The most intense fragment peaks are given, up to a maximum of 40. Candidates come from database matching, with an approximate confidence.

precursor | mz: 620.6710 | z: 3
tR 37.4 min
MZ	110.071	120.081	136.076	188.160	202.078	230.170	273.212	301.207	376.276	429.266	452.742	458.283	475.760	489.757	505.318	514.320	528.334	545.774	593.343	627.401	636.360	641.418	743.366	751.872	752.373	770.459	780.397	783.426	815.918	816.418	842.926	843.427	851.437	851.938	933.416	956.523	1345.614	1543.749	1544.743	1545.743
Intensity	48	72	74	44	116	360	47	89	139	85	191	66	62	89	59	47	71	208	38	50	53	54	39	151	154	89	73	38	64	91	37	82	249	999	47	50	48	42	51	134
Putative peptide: unknown

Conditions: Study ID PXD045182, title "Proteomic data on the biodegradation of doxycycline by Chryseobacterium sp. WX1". The sample was taken from Chryseobacterium sp. P567. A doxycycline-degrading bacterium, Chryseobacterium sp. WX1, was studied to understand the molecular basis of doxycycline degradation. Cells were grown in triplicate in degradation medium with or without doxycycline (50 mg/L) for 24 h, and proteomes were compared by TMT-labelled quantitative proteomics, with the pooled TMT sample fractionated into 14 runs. The digestion used trypsin. The peptide ions were fragmented by HCD; the mass spectrometer was Orbitrap Exploris 480.